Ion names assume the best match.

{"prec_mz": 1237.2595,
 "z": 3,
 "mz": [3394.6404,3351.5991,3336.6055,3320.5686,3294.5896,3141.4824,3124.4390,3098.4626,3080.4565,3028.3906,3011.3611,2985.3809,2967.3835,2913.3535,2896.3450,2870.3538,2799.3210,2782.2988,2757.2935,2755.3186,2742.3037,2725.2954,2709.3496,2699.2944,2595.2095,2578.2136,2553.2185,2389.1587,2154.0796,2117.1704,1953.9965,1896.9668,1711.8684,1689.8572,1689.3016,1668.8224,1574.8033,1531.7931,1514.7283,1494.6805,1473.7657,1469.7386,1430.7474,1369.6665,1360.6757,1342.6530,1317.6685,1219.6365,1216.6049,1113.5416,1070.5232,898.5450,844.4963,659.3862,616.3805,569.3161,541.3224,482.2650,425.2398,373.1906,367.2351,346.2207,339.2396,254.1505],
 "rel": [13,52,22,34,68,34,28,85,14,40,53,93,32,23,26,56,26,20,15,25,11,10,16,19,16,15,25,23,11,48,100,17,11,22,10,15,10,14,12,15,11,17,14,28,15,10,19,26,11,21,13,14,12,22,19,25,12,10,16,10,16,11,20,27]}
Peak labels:
3011.3611 y25-NH3+
3028.3906 y25+
3141.4824 y26+
3320.5686 y28-NH3+
3124.4390 y26-NH3+
254.1505 internal-GPV
2799.3210 y23+
2896.3450 y24-NH3+
569.3161 b6+
2913.3535 y24+
659.3862 y5+
1113.5416 y9-H2O+
2782.2988 y23-NH3+
367.2351 internal-IGPV
2595.2095 y21+
425.2398 internal-PVID
2578.2136 y21-NH3+
1360.6757 y11+
3394.6404 y29+
541.3224 a6+
1711.8684 y14+
1216.6049 y20++
2154.0796 y18+
1473.7657 y12+
2742.3037 y22+
346.2207 y2+
1342.6530 y11-H2O+
1689.3016 y29-NH3++
373.1906 b4+
1574.8033 y13+
2725.2954 y22-NH3+
Assignment: MAIGPVIDNGFYYDVDLDHTLTQEDIDALEK[Carbamyl]R
Confidence: 55%
Observed mass: 3708.757 Da

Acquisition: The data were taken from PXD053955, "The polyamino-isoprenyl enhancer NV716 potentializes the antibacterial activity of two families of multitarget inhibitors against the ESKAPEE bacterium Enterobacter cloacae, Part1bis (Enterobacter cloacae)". Organism: Enterobacter cloacae. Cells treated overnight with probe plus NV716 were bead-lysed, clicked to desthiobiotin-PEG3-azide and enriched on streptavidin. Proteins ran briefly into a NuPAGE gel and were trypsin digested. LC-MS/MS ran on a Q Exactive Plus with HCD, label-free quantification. Experimental condition: strain: ATCC 23355; material: cell lysate; extract: streptavidin enrichment of click-labelled proteins. The digestion used trypsin. The experiment used Q Exactive Plus as its mass spectrometer. Fragment peaks have been charge-reduced to 1+ wherever their charge could be determined.